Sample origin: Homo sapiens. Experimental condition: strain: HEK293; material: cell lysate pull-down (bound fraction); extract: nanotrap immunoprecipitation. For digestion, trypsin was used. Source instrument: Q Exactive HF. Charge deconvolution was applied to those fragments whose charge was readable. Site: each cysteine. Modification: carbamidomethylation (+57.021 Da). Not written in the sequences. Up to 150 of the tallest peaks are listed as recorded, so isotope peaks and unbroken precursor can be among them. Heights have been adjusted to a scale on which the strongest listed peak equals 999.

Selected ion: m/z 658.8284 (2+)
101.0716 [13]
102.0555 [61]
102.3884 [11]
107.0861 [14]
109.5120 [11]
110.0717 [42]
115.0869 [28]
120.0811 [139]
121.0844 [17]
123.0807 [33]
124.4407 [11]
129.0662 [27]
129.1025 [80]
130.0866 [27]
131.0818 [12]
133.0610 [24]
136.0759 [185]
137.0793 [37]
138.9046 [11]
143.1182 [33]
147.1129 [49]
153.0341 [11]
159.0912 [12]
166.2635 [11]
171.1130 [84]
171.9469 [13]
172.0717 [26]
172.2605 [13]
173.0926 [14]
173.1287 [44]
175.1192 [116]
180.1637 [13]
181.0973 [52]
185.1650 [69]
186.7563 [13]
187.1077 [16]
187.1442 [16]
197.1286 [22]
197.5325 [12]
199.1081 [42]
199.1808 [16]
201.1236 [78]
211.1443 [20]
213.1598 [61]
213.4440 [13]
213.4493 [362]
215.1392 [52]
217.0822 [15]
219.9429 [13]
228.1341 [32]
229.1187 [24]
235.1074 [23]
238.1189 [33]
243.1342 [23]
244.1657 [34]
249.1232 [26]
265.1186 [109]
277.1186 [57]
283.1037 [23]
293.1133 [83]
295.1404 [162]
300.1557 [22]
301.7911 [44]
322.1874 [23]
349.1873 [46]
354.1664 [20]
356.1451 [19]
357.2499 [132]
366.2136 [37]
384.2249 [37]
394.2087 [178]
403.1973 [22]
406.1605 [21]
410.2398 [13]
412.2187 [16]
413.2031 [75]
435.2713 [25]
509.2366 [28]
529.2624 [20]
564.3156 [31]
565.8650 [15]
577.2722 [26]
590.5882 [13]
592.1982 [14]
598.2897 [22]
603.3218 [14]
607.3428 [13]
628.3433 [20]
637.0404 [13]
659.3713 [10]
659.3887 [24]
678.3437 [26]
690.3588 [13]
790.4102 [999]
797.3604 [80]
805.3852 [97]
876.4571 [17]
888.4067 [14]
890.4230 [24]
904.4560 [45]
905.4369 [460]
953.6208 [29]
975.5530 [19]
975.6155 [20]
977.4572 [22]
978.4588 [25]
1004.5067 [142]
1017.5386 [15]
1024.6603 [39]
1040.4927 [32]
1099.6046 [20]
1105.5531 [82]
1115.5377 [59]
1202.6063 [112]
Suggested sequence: GGPTVDPEELFR - 99%
Modifications: none | Elemental formula: C58H89N15O20 | Precursor error: +1.1 ppm | Explained intensity: 52% | Bonds covered: 9 of 11 | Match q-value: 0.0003 | Protein: DnaJ homolog subfamily A member 3, mitochondrial (DNAJA3, Q96EY1) | Residues: 176-187 | Protein's organism: Homo sapiens | Order taken from the database: P7-E8
Matched peaks: y6 = 790.4102; y7 = 905.4369; b5-H2O = 394.2087; b4-H2O = 295.1404; y8 = 1004.5067; imm. F = 120.0811; y1 = 175.1192; y10 = 1202.6063; int(PT-CO) = 171.1130; y9 = 1105.5531; int(TV) = 201.1236; int(PTVD) = 413.2031; imm. E = 102.0555; int(PT-H2O) = 181.0973; int(EL-CO) = 215.1392; int(TV-CO) = 173.1287; int(PT) = 199.1081; a5 = 384.2249; y4 = 564.3156; b6-H2O = 509.2366; b10-H2O 13C = 978.4588; y3 = 435.2713; y2 = 322.1874; int(EL) = 243.1342; b10-H2O = 977.4572; int(PEE) = 356.1451; imm. F 13C = 121.0844; b5 = 412.2187; y7-NH3 = 888.4067